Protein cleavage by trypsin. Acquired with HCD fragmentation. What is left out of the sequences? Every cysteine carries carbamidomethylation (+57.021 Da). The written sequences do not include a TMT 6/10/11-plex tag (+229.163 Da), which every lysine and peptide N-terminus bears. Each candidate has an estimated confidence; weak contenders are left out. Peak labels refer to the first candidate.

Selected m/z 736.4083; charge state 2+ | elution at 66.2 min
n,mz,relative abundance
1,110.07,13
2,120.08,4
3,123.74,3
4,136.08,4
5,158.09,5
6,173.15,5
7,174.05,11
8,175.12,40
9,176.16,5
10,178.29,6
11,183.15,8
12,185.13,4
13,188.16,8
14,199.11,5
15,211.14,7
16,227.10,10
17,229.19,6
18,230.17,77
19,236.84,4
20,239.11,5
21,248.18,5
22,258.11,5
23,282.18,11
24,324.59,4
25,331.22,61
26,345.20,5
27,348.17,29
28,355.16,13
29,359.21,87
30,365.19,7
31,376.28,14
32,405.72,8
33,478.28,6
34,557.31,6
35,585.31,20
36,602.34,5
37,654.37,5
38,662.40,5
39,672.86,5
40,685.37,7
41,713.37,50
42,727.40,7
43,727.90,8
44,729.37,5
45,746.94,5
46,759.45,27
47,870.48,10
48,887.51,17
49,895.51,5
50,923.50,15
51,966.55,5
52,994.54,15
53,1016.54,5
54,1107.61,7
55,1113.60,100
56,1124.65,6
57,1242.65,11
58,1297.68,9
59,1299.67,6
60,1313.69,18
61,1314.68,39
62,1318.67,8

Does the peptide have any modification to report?
Yes, it bears oxidation to kynurenine on W9.

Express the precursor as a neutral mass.
The expression (m/z − 1.00728) × 2 evaluates to 1470.802 Da.

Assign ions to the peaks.
ion	m/z
y1+ +R	175.12
y2+ +W[+3.9949]	365.19
y3+ +L	478.28
y5+ +LA	662.40
y6+ +P	759.45
y7+ +Q	887.51
y8+ +E	1016.54
y9+ +P	1113.60
y9++	557.31
b1+ +E	359.21
b3+ +PE	585.31
b4+ +Q	713.37
b6+ +PL	923.50
b7+ +A	994.54
b8+ +L	1107.61
b9+ +W[+3.9949]	1297.68
y1-NH3+	158.09
y2-NH3+	348.17
y7-NH3+	870.48
a1+	331.22
a4+	685.37
a6+	895.51
a7+	966.55
precursor-H2O++	727.40
precursor-NH3++	727.90
int. PL-CO	183.15
int. LA	185.13
int. PE-CO	199.11
int. PL	211.14
int. PE	227.10
int. EQ	258.11
int. PLA	282.18
int. PEQ	355.16
whole tag	230.17

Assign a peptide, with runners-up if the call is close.
EPEQPLALW[+3.9949]R (90%)

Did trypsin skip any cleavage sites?
Zero.